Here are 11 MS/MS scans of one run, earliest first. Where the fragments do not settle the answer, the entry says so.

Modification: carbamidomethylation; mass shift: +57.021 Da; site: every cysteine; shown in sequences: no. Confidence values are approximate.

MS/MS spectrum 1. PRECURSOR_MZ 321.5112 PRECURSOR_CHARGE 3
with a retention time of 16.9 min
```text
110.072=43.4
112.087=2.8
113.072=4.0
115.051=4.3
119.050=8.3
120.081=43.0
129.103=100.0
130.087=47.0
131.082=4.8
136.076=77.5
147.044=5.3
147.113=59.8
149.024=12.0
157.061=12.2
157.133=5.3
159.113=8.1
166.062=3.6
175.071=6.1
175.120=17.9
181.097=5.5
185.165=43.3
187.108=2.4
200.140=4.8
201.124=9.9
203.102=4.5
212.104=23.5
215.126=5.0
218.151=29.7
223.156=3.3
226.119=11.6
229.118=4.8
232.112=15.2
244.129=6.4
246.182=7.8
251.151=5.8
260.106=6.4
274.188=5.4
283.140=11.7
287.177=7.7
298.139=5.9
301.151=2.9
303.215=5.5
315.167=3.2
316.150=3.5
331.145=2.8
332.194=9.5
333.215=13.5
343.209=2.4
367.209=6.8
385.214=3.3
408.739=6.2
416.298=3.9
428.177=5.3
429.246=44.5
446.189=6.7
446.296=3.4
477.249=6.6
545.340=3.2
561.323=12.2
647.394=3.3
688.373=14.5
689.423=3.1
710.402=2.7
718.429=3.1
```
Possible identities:
1) ASDKDLSVK, probable, 90%
Monoisotopic mass: 961.5080 Da
Precursor mass error: +3.9 ppm
Labelled peaks:
m/z 129.103: y_1-18
m/z 130.087: y_1-17
m/z 131.082: a_2
m/z 147.113: y_1
m/z 246.182: y_2
m/z 333.215: y_3
m/z 446.296: y_4
m/z 561.323: y_5
m/z 689.423: y_6

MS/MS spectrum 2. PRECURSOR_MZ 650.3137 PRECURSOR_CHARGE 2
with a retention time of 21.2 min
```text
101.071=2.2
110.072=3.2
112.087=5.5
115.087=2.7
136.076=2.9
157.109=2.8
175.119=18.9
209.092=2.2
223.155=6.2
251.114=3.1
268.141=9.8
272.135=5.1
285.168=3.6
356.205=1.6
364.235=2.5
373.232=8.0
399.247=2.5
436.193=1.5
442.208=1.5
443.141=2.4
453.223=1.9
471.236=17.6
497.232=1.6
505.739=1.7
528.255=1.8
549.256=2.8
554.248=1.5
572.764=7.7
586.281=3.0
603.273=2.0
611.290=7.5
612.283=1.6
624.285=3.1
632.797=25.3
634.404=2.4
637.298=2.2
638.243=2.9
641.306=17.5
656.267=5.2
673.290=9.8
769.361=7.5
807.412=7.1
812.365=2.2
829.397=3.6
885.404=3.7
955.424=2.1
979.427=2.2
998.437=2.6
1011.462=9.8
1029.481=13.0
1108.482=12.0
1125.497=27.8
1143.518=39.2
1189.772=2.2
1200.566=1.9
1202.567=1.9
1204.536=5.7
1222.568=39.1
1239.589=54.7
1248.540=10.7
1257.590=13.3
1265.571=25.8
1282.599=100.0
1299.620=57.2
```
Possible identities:
1) QRADLGGYQNR with a sodium ion in place of a proton (+21.982 Da); the site is not settled, probable, 90%
Labelled peaks:
m/z 101.071: a_1
m/z 112.087: imm R-17
m/z 136.076: imm Y
m/z 157.109: y_1-18
m/z 175.119: y_1
m/z 268.141: b_2-17
m/z 272.135: y_2-17
m/z 285.168: b_2
m/z 356.205: b_3
m/z 442.208: b_8(2+)
m/z 497.232: b_9-18(2+)
m/z 554.248: b_10-18(2+)
m/z 586.281: y_10(2+)
m/z 641.306: precursor-18(2+)
m/z 807.412: y_7
m/z 998.437: y_9-17
m/z 1011.462: b_9
m/z 1108.482: b_10-17
m/z 1125.497: b_10
m/z 1299.620: precursor

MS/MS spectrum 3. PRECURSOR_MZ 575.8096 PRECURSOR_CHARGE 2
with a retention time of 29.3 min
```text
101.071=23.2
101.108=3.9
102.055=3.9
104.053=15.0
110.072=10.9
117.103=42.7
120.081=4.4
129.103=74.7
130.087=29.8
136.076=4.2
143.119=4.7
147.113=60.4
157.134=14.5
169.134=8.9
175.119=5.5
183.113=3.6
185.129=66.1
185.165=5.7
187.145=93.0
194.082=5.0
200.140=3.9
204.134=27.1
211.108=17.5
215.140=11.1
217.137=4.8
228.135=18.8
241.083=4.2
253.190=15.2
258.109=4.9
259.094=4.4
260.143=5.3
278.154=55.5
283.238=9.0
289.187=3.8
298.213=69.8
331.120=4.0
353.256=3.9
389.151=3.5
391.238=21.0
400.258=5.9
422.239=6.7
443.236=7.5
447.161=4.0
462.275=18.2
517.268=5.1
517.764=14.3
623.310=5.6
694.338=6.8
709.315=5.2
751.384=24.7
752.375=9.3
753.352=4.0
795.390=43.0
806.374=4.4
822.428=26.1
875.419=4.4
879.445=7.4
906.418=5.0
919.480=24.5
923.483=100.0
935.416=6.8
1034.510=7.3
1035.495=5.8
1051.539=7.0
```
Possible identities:
1) VQTASIEPVGK, carrying a sodium ion in place of a proton (+21.982 Da) at an undetermined site, probable, 90%
Source protein: Lipoprotein (FUT82_06000, A0A0B7GR82)
Labelled peaks:
m/z 101.071: imm Q
m/z 101.108: imm K
m/z 129.103: y_1-18
m/z 130.087: y_1-17
m/z 147.113: y_1
m/z 200.140: a_2
m/z 204.134: y_2
m/z 211.108: b_2-17
m/z 228.135: b_2
m/z 400.258: y_4
m/z 517.268: y_10-18(2+)
m/z 517.764: y_10-17(2+)
m/z 822.428: y_8
m/z 923.483: y_9
m/z 1034.510: y_10-17
m/z 1051.539: y_10

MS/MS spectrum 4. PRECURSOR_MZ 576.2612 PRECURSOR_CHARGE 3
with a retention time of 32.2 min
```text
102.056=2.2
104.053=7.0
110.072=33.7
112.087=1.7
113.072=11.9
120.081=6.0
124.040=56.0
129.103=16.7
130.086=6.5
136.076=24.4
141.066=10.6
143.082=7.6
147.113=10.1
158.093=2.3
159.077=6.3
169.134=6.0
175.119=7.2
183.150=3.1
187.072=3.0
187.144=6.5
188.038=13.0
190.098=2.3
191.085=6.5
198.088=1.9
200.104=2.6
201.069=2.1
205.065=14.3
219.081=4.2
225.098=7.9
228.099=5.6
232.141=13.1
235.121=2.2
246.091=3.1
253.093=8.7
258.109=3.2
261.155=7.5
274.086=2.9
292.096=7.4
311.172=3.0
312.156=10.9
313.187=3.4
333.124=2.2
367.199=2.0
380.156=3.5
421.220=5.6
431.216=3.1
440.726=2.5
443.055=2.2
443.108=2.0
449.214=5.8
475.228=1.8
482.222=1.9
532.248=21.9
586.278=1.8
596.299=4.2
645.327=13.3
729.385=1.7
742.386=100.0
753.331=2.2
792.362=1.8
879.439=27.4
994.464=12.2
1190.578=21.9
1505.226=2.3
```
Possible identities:
1) GM[Oxidation]SMNPVDHPLGGGEGR, confident, 99%
Monoisotopic mass: 1725.7563 Da
Precursor mass error: +3.2 ppm
Source protein: Large ribosomal subunit protein uL2 (rplB, A0A0B7GXP4)
Labelled peaks:
m/z 102.056: imm E
m/z 104.053: imm M
m/z 110.072: imm H
m/z 112.087: imm R-17
m/z 141.066: b_2-64
m/z 158.093: y_1-17
m/z 159.077: internal GE-28
m/z 175.119: y_1
m/z 187.072: internal GE
m/z 191.085: internal SM-28
m/z 201.069: internal SM-18
m/z 205.065: b_2
m/z 219.081: internal SM
m/z 225.098: internal DH-28
m/z 228.099: b_3-64
m/z 232.141: y_2
m/z 235.121: internal HP
m/z 246.091: internal MN
m/z 253.093: internal DH
m/z 258.109: y_6-17(2+)
m/z 274.086: b_3-18
m/z 292.096: b_3
m/z 311.172: internal NPV
m/z 312.156: internal PVD
m/z 333.124: internal SMN
m/z 431.216: y_9-18(2+)
m/z 449.214: internal PVDH
m/z 475.228: y_5
m/z 532.248: y_6
m/z 645.327: y_7
m/z 742.386: y_8
m/z 753.331: y_15-17(2+)
m/z 879.439: y_9
m/z 994.464: y_10
m/z 1190.578: y_12

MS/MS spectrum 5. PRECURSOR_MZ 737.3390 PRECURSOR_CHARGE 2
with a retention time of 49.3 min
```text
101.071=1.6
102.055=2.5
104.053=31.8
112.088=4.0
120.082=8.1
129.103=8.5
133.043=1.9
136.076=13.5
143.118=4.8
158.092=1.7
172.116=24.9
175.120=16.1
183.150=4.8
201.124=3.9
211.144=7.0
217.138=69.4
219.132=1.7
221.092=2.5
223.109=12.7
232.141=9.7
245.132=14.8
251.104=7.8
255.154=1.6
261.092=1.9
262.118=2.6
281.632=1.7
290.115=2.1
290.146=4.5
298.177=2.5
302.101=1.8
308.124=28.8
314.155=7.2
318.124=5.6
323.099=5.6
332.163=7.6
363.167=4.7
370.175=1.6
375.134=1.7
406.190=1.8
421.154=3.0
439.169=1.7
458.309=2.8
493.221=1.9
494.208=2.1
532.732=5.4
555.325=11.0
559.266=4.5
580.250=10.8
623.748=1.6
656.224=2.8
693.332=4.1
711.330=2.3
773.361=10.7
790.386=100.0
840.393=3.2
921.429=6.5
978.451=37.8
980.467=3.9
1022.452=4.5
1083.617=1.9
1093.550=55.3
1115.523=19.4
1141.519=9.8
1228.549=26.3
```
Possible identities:
1) MISYGMPLSSACR via the M+1 peak, confident, 99%
Monoisotopic mass: 1471.6622 Da
Labelled peaks:
m/z 104.053: imm M
m/z 112.088: imm R-17
m/z 133.043: imm C(cam)
m/z 136.076: imm Y
m/z 158.092: y_1-17
m/z 175.120: y_1
m/z 183.150: internal PL-28
m/z 201.124: internal IS
m/z 211.144: internal PL
m/z 217.138: a_2
m/z 221.092: internal YG
m/z 223.109: internal SY-28
m/z 245.132: b_2
m/z 251.104: internal SY
m/z 290.115: internal SYG-18
m/z 298.177: internal PLS
m/z 308.124: internal SYG
m/z 314.155: b_3-18
m/z 318.124: y_2-17
m/z 332.163: b_3
m/z 406.190: y_3
m/z 439.169: internal SYGM
m/z 493.221: y_4
m/z 580.250: y_5
m/z 693.332: y_6
m/z 773.361: y_7-17
m/z 790.386: y_7
m/z 921.429: y_8
m/z 978.451: y_9
m/z 980.467: b_9
m/z 1141.519: y_10
m/z 1228.549: y_11

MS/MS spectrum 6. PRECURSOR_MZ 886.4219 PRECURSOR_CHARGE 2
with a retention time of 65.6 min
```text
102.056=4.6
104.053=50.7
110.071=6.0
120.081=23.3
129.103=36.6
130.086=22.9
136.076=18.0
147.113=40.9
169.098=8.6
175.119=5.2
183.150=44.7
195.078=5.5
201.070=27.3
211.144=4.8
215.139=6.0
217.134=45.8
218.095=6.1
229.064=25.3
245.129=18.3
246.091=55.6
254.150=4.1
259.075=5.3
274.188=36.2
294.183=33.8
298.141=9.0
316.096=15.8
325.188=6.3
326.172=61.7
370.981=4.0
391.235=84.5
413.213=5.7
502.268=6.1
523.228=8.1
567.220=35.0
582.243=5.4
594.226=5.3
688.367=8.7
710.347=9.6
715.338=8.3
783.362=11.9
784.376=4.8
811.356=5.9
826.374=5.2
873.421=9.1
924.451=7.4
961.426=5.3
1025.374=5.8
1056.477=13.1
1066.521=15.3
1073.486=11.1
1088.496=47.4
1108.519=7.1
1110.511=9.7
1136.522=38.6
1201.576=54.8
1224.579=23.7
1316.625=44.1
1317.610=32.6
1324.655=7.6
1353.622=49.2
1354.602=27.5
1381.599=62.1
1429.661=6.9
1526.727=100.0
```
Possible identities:
1) MNPLDLSQYPAEPFK with a sodium ion in place of a proton (+21.982 Da); the site is not settled, probable, 90%
Source protein: Tyrosine phenol-lyase (tpl, A0A0B7GY79)
Labelled peaks:
m/z 104.053: imm M
m/z 120.081: imm F
m/z 129.103: y_1-18
m/z 130.086: y_1-17
m/z 136.076: imm Y
m/z 147.113: y_1
m/z 169.098: internal PA
m/z 183.150: internal PL-28
m/z 211.144: internal PL
m/z 217.134: internal PF-28
m/z 218.095: a_2
m/z 229.064: b_2-17
m/z 245.129: internal PF
m/z 246.091: b_2
m/z 294.183: y_2
m/z 325.188: internal NPL
m/z 326.172: internal PLD
m/z 391.235: y_3
m/z 710.347: y_6
m/z 873.421: y_7
m/z 1088.496: y_9
m/z 1201.576: y_10
m/z 1316.625: y_11
m/z 1381.599: b_12
m/z 1526.727: y_13

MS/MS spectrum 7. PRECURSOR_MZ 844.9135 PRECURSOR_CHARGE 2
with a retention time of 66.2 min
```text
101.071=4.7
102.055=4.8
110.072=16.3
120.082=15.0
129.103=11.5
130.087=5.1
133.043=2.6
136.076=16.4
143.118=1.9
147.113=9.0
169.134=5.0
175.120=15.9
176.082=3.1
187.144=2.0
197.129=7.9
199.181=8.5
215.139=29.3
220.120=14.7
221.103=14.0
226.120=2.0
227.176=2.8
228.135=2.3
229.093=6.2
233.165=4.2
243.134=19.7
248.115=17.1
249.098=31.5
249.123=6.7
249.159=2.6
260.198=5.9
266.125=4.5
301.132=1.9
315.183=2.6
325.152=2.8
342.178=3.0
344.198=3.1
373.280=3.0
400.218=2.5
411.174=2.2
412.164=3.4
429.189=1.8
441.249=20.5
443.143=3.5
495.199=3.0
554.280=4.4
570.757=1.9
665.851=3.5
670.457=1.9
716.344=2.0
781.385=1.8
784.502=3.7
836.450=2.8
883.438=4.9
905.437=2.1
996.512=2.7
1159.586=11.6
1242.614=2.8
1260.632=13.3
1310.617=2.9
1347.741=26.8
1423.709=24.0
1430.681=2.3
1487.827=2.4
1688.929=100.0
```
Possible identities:
1) QHYTYLTIDTIEGI with a sodium ion in place of a proton (+21.982 Da) (unlocalised), possible, 40%
2) other, possible, 60%
Labelled peaks:
m/z 101.071: a_1
m/z 110.072: imm H
m/z 136.076: imm Y
m/z 248.115: b_2-18
m/z 249.098: b_2-17
m/z 266.125: b_2
m/z 411.174: b_3-18
m/z 412.164: b_3-17
m/z 429.189: b_3
m/z 554.280: y_5
m/z 883.438: y_8
m/z 1159.586: y_10
m/z 1242.614: y_11-18
m/z 1260.632: y_11
m/z 1423.709: y_12

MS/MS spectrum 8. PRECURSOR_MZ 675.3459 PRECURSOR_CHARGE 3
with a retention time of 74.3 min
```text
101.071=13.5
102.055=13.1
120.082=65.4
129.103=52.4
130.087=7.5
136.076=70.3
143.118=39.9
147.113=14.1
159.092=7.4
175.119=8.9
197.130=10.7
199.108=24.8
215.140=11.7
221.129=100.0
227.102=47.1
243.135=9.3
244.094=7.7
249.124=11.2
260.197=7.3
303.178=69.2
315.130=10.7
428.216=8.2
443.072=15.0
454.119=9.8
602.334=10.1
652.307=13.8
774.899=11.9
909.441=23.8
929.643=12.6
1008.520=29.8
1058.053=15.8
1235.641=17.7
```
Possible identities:
1) TFPEIAENIVKEFSDQR via the M+1 peak, confident, 99%
Monoisotopic mass: 2022.0058 Da
Source protein: Serine hydroxymethyltransferase (glyA, A0A0B7GS79)
Labelled peaks:
m/z 101.071: imm Q
m/z 102.055: imm E
m/z 120.082: imm F
m/z 175.119: y_1
m/z 199.108: internal PE-28
m/z 215.140: internal EI-28
m/z 221.129: a_2
m/z 227.102: internal PE
m/z 243.135: internal EI
m/z 244.094: internal EN
m/z 249.124: b_2
m/z 303.178: y_2
m/z 315.130: internal AEN
m/z 428.216: internal IAEN
m/z 652.307: y_5
m/z 774.899: y_13(2+)
m/z 909.441: y_7
m/z 1008.520: y_8
m/z 1235.641: y_10

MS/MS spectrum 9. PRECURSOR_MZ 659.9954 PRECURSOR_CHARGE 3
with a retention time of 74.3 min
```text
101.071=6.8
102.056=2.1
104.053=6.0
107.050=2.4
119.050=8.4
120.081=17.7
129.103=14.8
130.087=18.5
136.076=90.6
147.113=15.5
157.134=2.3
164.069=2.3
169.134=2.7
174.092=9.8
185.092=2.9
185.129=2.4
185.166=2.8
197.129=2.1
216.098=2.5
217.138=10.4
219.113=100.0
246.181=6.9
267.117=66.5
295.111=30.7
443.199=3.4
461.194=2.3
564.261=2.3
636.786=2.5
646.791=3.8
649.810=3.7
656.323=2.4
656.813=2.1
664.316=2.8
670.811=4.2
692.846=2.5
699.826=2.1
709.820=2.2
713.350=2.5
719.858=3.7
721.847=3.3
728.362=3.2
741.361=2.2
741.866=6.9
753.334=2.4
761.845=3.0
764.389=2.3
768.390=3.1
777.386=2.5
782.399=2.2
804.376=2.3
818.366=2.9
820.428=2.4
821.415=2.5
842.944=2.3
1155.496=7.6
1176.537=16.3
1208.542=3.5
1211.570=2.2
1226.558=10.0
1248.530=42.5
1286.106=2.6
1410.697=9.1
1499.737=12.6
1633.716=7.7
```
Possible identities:
1) YMIAPSFTALDAVSQVVK plus a calcium ion in place of two protons (+37.947 Da), site not determined, unlikely, 35%
2) other, likely, 65%
Labelled peaks:
m/z 101.071: imm Q
m/z 104.053: imm M
m/z 120.081: imm F
m/z 129.103: y_1-18
m/z 130.087: y_1-17
m/z 136.076: imm Y
m/z 147.113: y_1
m/z 157.134: internal IA-28
m/z 185.092: internal PS
m/z 185.129: internal IA
m/z 216.098: internal SQ
m/z 246.181: y_2
m/z 267.117: a_2
m/z 295.111: b_2
m/z 649.810: y_12-17(2+)
m/z 692.846: y_13-18(2+)
m/z 741.361: y_14-18(2+)
m/z 741.866: y_14-17(2+)
m/z 777.386: y_15-17(2+)
m/z 1248.530: b_11
m/z 1499.737: y_14
m/z 1633.716: b_15

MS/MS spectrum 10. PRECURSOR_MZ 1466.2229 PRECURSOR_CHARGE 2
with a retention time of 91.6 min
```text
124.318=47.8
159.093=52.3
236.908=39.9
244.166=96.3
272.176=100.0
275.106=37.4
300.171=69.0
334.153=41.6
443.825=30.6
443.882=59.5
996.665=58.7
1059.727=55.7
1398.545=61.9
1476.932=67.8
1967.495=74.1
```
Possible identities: no confident match

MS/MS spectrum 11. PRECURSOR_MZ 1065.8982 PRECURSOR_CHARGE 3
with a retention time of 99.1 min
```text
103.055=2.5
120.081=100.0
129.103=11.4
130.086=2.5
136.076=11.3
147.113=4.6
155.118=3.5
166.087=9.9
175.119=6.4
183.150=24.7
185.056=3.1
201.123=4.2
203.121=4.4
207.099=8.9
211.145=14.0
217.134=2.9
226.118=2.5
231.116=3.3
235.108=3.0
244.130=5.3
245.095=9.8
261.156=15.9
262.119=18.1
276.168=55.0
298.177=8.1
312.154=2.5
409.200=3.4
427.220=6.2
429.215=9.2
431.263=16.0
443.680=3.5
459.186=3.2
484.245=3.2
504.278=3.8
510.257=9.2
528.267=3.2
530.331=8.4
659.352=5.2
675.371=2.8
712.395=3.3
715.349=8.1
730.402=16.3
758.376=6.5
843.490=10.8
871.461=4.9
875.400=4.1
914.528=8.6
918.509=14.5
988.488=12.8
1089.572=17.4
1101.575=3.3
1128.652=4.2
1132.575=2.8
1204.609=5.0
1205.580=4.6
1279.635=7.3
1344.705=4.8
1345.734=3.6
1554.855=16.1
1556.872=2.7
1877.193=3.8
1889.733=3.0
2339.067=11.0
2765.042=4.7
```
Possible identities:
1) VMPM[Oxidation]LASELLFNFMPISETLALAEVGINK via the M+1 peak, probable, 85%
2) other, unlikely, 15%
Monoisotopic mass: 3193.6477 Da
Labelled peaks:
m/z 120.081: imm F
m/z 129.103: y_1-18
m/z 130.086: y_1-17
m/z 147.113: y_1
m/z 183.150: internal PI-28
m/z 201.123: internal IS
m/z 203.121: a_2
m/z 211.145: internal PI
m/z 231.116: b_2
m/z 244.130: y_2-17
m/z 245.095: internal PM[Oxidation]
m/z 261.156: y_2
m/z 262.119: internal FN
m/z 298.177: internal PIS
m/z 427.220: internal PISE
m/z 429.215: internal PM[Oxidation]LA
m/z 431.263: y_4
m/z 528.267: internal PISET
m/z 530.331: y_5
m/z 712.395: y_7-18
m/z 730.402: y_7
m/z 843.490: y_8
m/z 875.400: b_8
m/z 914.528: y_9
m/z 988.488: b_9
m/z 1101.575: b_10
m/z 1128.652: y_11
m/z 1554.855: y_15

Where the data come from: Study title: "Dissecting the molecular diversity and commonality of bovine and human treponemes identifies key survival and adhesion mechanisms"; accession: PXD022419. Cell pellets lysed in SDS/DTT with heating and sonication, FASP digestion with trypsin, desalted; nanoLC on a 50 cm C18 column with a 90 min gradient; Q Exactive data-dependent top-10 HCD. The protein sample was treated with trypsin for digestion. The instrument in this experiment was Q Exactive.